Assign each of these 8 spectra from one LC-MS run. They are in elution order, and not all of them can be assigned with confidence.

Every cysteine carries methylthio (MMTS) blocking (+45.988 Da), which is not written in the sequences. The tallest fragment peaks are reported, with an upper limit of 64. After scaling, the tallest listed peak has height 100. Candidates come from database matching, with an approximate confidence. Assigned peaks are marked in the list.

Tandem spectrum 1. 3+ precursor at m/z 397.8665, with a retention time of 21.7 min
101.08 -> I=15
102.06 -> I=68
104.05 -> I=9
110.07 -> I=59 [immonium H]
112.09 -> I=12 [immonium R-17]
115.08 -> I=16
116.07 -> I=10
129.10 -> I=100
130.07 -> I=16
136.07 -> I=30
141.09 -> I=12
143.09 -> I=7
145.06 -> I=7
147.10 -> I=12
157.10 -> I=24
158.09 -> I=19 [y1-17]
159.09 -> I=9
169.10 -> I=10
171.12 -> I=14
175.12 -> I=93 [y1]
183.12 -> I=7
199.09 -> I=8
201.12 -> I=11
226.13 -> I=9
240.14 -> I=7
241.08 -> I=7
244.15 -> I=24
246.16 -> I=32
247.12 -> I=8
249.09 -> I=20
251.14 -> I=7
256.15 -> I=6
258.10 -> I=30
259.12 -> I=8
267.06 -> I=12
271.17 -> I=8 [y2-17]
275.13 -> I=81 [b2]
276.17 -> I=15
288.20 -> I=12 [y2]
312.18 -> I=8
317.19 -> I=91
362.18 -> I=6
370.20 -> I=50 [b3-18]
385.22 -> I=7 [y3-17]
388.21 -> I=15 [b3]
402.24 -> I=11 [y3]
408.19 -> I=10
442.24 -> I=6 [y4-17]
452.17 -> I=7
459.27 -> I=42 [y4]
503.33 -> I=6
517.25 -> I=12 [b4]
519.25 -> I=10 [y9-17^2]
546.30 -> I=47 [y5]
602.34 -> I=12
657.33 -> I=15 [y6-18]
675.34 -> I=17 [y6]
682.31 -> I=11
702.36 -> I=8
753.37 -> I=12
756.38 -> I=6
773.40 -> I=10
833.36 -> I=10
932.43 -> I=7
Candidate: HHLEESGNIR
Conf.: confident, 99%

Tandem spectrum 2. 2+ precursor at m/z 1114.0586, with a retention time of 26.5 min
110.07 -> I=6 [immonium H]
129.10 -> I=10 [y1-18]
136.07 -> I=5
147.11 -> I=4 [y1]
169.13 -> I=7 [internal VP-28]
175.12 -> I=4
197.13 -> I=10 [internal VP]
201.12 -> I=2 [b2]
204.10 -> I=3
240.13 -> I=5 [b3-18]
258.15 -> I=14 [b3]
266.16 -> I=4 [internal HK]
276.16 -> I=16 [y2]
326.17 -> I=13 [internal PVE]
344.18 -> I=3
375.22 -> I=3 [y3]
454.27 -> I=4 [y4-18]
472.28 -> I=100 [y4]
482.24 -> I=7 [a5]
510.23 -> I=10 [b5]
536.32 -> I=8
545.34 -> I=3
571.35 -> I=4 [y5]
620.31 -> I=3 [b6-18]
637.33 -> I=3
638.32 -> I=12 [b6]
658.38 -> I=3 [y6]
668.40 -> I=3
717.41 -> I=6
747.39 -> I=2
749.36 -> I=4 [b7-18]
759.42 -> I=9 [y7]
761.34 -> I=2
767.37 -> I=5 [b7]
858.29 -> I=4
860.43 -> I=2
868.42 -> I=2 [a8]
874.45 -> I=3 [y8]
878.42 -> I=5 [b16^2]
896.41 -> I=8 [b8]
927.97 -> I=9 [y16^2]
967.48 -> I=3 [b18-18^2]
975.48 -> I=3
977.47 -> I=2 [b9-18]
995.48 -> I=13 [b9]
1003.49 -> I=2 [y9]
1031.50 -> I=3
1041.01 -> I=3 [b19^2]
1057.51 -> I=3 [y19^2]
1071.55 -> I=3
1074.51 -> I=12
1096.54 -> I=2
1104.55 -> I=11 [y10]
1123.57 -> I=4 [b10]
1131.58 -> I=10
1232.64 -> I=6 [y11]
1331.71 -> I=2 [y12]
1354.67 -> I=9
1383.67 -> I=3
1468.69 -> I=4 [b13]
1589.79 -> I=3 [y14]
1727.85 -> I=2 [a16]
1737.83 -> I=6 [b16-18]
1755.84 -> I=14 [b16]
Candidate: ISGDHKEEVKTEDTSVPVEK
Conf.: confident, 99%

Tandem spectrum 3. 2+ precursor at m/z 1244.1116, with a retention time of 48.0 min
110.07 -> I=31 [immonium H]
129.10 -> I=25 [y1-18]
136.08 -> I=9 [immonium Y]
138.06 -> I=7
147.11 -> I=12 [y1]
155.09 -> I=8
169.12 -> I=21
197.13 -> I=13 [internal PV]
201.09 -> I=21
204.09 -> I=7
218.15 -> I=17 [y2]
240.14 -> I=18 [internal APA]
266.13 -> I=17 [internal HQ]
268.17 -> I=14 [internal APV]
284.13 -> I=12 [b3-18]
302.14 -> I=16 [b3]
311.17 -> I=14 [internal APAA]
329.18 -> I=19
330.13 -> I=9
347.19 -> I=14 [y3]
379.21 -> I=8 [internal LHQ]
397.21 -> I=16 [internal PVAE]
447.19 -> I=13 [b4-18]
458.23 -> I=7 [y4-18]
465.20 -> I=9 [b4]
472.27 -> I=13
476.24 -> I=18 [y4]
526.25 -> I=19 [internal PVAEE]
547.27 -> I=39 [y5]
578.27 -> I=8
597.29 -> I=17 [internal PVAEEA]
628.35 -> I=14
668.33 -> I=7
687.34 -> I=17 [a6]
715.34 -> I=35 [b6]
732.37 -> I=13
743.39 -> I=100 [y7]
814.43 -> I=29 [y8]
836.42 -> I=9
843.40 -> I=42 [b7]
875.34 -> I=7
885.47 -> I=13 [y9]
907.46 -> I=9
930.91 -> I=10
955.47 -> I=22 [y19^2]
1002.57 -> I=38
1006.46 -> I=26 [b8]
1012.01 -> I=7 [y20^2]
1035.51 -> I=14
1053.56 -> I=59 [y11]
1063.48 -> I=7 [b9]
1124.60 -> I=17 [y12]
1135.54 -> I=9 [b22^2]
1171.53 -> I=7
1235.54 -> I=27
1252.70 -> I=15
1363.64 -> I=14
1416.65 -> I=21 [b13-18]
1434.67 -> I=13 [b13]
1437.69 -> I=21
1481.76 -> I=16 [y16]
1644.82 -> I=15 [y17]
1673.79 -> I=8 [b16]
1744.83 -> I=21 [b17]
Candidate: AETYLHQYGGDKAPAAAPVAEEAK
Conf.: confident, 99%

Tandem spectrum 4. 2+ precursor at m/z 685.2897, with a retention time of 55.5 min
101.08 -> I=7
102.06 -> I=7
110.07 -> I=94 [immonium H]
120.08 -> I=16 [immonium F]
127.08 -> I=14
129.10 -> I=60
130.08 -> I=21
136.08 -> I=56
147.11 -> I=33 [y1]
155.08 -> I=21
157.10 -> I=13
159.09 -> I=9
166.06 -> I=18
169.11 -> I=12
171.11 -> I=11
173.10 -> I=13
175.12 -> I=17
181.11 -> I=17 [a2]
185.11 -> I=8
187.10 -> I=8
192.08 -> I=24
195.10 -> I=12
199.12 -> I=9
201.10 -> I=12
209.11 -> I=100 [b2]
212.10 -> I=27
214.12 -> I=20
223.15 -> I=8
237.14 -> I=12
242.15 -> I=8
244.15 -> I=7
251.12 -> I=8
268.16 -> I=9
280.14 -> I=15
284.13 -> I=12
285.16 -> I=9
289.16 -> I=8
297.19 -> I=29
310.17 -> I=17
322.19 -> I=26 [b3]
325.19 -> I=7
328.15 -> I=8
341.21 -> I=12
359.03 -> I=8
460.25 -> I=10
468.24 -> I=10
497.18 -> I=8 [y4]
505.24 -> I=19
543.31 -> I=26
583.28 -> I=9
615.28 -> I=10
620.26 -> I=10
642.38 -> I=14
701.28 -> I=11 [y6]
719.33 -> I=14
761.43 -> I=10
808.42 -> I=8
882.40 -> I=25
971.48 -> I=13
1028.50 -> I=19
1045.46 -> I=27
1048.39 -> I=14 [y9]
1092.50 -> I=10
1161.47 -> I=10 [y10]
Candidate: AHIMTDGFNSCK
Conf.: probable, 90%

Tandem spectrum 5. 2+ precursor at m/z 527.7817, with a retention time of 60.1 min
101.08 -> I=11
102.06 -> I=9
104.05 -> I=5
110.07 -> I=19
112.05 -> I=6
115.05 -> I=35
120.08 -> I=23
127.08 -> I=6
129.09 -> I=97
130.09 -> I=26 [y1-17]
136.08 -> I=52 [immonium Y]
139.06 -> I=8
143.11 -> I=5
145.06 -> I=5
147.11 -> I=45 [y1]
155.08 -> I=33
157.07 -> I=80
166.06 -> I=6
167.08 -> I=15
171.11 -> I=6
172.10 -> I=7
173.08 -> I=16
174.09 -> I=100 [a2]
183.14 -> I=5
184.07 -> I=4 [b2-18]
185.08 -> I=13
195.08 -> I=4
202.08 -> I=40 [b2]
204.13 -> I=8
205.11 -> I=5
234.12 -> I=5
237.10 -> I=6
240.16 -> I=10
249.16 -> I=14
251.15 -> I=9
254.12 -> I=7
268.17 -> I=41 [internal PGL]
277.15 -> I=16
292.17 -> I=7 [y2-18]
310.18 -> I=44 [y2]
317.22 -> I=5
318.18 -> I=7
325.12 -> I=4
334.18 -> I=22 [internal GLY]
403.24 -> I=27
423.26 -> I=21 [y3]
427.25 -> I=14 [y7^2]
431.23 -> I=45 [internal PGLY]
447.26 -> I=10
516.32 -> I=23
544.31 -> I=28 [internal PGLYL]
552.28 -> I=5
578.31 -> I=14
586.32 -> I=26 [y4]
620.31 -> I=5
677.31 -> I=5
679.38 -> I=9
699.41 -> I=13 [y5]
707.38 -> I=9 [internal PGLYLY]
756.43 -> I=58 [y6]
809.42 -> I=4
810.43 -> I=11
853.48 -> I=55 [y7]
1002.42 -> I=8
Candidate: NSPGLYLYK
Conf.: confident, 99%

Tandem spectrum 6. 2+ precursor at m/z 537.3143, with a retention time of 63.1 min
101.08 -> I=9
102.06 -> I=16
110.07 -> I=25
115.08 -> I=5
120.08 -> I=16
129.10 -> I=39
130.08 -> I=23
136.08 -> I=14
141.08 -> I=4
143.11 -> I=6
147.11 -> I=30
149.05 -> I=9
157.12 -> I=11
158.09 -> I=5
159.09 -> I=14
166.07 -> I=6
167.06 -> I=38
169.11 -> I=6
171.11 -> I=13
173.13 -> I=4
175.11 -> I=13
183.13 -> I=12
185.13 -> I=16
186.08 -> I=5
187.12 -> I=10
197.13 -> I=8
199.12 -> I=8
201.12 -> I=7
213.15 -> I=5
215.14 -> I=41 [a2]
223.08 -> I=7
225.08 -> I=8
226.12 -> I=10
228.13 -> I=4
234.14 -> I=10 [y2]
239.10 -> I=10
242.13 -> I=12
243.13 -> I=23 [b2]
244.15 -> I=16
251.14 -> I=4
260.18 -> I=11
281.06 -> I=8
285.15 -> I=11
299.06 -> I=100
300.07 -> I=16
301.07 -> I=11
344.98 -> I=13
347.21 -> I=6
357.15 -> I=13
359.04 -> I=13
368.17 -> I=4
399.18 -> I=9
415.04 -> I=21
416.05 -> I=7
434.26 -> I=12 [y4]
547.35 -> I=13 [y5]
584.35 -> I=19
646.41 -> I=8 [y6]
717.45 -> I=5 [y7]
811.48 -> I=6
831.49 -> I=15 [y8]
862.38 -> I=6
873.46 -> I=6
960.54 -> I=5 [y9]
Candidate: LENAVLSLSK
Conf.: confident, 99%

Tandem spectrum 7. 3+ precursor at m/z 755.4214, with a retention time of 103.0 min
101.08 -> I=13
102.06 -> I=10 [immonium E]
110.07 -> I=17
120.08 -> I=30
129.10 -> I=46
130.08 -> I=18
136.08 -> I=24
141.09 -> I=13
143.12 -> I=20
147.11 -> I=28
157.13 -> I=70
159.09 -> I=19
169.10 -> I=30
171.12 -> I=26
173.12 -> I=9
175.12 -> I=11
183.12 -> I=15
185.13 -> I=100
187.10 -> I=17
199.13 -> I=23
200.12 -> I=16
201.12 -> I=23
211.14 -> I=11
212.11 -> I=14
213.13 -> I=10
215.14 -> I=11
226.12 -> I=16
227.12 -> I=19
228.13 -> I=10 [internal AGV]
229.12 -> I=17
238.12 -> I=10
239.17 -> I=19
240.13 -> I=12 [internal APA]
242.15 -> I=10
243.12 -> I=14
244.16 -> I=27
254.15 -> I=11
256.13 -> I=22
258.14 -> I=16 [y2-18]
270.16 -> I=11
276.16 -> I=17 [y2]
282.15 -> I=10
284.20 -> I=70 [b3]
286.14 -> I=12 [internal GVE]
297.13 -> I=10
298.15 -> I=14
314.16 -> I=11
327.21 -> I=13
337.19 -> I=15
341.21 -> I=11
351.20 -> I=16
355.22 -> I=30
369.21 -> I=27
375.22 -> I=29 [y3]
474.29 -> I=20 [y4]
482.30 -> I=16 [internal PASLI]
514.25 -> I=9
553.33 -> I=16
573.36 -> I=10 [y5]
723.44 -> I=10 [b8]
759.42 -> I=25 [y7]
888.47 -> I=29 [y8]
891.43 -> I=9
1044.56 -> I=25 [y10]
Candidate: ALVAPASLIAQNAGVEGEVVVEK
Conf.: possible, 45%
Other candidates: AIVAPASLIAQNAGVEGEVVVEK [possible, 45%]

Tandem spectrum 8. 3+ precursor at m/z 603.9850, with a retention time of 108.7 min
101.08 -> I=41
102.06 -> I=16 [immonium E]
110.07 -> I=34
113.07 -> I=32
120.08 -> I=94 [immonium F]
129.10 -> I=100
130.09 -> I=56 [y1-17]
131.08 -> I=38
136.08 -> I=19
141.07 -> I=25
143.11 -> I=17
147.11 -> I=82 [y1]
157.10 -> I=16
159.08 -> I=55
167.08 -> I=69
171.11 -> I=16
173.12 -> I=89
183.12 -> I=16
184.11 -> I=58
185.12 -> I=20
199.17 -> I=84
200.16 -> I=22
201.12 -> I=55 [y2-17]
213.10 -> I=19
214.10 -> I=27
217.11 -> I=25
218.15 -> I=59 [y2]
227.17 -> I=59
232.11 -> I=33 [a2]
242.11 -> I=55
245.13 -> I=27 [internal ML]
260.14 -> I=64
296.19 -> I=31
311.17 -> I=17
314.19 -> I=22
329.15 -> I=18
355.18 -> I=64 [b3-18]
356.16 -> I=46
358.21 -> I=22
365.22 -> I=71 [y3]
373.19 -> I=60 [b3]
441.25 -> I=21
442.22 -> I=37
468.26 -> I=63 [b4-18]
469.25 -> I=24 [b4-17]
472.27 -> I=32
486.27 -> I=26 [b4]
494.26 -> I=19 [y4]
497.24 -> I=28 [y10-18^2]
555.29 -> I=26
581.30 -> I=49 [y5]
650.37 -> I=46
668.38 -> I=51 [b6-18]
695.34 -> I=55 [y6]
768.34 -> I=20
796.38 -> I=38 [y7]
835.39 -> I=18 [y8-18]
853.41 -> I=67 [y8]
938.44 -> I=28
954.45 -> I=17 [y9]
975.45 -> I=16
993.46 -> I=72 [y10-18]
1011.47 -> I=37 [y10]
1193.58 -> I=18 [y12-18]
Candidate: QMLLLSLGTGTNSEFAK
Conf.: confident, 99%

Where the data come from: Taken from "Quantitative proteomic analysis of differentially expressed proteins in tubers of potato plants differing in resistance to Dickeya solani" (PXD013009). This one is from Solanum tuberosum. The study compares tuber proteomes of potato cultivars and diploid Solanum hybrid clones that are highly resistant or susceptible to the soft-rot bacterium Dickeya solani. Tubers were wounded and inoculated with bacteria, mock-inoculated with water, or left intact, and sampled 8 hours later for label-free proteomics. Sample details: material: tuber tissue. Protein digestion was performed with trypsin. MS/MS acquired on Q Exactive.